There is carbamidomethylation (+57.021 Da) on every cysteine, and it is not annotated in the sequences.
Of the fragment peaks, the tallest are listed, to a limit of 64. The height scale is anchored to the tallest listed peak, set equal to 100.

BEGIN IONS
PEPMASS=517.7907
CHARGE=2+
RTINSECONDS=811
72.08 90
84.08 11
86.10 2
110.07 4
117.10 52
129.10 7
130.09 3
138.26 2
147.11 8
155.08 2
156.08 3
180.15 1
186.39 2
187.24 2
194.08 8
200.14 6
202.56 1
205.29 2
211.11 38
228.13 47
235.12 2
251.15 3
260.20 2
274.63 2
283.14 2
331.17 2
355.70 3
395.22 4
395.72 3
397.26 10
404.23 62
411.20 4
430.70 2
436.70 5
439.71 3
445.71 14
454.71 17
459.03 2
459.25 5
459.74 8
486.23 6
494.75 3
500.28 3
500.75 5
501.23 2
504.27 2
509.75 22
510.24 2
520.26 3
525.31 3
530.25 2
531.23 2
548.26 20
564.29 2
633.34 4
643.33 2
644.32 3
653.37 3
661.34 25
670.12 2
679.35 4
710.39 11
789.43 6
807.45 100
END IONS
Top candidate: VQPGQQHLK
Chance of being right: 99%
Modifications: none
Elemental formula: C45H75N15O13
Theoretical neutral mass: 1033.5669 Da
Precursor error: -0.0 ppm
Matched intensity: 70%
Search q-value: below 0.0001
Protein: 1-pyrroline-5-carboxylate dehydrogenase (rocA, A0ABM5M4L2)
Neutral mass: 1033.567 Da
Fragment assignments: imm. V 72.08, imm. K-NH3 84.08, imm. L/I 86.10, imm. H 110.07, y1-H2O+ 129.10, y1-NH3+ 130.09, y1+ 147.11, PG internal 155.08, a2+ 200.14, b2-NH3+ 211.11, b2+ 228.13, HL internal 251.15, y2+ 260.20, QPG internal 283.14, y6++ 355.70, y7-NH3++ 395.72, y3+ 397.26, y7++ 404.23, QPGQ internal 411.20, y8-NH3++ 459.74, y4+ 525.31, PGQQH internal 548.26, y5+ 653.37, PGQQHL internal 661.34, y6+ 710.39, y7+ 807.45

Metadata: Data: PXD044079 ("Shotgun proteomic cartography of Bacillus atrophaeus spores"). Derived from Bacillus atrophaeus ATCC 9372. The sample: strain: ATCC 9372; material: spores; extract: SDS-PAGE single band, trypsin digest. Proteins were cut into peptides with trypsin. Mass spectrometer used: Q Exactive HF.